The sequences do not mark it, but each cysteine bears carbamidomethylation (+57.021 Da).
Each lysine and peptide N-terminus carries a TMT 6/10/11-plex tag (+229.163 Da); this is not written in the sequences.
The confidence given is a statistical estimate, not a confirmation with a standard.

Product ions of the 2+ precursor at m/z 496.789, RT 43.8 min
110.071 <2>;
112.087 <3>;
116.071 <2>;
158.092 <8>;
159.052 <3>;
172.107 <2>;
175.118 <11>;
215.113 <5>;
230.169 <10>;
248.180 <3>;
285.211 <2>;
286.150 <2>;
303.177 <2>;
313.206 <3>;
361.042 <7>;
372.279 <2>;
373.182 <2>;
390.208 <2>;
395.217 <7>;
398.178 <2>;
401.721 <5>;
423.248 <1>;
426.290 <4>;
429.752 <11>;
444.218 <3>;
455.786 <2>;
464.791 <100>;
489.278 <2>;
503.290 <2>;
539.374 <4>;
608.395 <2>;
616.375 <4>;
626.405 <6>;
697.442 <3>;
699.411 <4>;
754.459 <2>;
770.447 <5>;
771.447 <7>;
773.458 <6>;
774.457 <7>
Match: M(+15.99)LLSAGR
Confidence: 90%
PTMs: oxidation on M1
Formula: C39[13C]4H78N11[15N]O12S
Monoisotopic mass: 991.5687 Da
Matched intensity: 65%
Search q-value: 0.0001
Order not fixed by the main ion series: A5-G6
Fragment ions:
mz,ion
175.12,y1
303.18,y3
390.21,y4
503.29,y5
616.38,y6
158.09,y1-NH3
215.11,y2-NH3
286.15,y3-NH3
373.18,y4-NH3
426.29,b2-CH4SO
539.37,b3-CH4SO
626.41,b4-CH4SO
697.44,b5-CH4SO
754.46,b6-CH4SO
464.79,precursor-CH4SO^2
112.09,imm. R-NH3
230.17,cleaved tag

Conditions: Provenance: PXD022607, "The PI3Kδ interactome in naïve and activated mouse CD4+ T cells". Sample: Mus musculus. Cleaved with trypsin. These are HCD spectra acquired on Q Exactive Plus.